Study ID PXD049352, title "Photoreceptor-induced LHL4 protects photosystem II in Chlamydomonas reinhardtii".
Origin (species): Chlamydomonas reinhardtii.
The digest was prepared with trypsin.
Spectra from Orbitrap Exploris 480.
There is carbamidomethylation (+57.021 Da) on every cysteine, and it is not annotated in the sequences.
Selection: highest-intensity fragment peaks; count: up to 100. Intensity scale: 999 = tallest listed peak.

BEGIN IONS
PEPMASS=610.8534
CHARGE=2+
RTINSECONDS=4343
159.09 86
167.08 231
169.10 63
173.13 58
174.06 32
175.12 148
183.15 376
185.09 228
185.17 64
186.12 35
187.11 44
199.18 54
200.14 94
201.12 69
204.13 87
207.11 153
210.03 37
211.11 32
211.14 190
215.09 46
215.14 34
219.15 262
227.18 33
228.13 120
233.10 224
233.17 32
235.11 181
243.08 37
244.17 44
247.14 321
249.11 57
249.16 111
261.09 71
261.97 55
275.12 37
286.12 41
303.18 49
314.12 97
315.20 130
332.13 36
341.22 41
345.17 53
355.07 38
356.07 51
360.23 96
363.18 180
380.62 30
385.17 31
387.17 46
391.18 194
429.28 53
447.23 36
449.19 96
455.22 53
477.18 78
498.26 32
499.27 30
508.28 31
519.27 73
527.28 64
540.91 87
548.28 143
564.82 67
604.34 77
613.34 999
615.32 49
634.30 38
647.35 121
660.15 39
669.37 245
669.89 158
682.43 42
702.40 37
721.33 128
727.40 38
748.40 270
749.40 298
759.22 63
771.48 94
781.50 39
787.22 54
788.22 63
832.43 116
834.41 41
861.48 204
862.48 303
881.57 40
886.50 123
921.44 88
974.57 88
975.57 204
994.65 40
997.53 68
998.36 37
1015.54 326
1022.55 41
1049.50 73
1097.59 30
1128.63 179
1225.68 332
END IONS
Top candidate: VFILTVTSNAR
Confidence: secure, 99%
Modifications: none
Error: -0.2 ppm
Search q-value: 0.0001
Source protein: PsbP C-terminal domain-containing protein (CHLRE_03g198950v5, A8IXU9)
Precursor neutral mass: 1219.692 Da
Order taken from the database: V1-F2, S8-A10
Interpreted peaks:
- 247.14: b2
- 748.40: y7
- 219.15: a2
- 861.48: y8
- 175.12: y1
- 548.28: y5
- 647.35: y6
- 360.23: b3
- 974.57: y9
- 447.23: y4